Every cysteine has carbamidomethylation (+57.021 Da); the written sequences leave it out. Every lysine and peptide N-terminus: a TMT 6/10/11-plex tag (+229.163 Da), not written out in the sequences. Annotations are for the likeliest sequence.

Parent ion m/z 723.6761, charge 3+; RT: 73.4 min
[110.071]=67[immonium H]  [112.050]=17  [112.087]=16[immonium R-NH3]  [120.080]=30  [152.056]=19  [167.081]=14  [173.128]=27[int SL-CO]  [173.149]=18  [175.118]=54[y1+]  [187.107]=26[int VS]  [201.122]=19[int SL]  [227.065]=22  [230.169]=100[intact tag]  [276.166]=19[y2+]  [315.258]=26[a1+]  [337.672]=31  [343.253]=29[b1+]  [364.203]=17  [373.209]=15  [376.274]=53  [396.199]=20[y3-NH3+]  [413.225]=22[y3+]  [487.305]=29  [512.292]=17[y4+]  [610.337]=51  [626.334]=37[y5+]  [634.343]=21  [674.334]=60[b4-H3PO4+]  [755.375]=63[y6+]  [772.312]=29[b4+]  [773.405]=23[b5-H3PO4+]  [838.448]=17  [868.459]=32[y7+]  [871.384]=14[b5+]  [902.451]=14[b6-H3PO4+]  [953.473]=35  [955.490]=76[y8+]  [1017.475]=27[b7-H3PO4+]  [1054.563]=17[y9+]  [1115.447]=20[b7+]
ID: LM(+15.99)S(+79.97)DVEDVSLENVHTR
Reliability: almost certain
Mass error: +1.9 ppm; Taxon: Homo sapiens; Measured neutral mass: 2168.006 Da

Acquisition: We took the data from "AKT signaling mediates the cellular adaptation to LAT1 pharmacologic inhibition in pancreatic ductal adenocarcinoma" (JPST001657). Species of origin: Homo sapiens. The protease used was trypsin. MS/MS acquired on Q Exactive.